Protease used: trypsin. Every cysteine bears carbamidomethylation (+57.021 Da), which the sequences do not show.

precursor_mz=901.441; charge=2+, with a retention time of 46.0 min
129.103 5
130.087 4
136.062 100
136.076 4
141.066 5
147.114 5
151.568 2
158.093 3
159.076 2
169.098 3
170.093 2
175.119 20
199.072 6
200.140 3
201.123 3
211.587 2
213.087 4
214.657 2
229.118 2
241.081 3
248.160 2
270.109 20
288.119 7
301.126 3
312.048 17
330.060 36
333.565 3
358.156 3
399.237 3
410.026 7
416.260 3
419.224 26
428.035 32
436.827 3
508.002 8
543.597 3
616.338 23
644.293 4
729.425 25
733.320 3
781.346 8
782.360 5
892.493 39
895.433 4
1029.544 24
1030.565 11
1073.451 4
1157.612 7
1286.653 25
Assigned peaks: 175.119 [y1 +R], 416.260 [y3 +LQ], 616.338 [y5 +AE], 729.425 [y6 +L], 892.493 [y7 +Y], 1029.544 [y8 +H], 1157.612 [y9 +Q], 1286.653 [y10 +E], 159.076 [b2 +AS], 288.119 [b3 +E], 1073.451 [b9], 158.093 [y1-NH3], 399.237 [y3-NH3], 141.066 [b2-H2O], 270.109 [b3-H2O], 136.076 [immonium Y]
Sequence: ASEVEEQHYLAELQR
ID confidence: confident
Next best: none found
Mods: none
Monoisotopic mass: 1800.8642 Da
Bond coverage: 10 of 14
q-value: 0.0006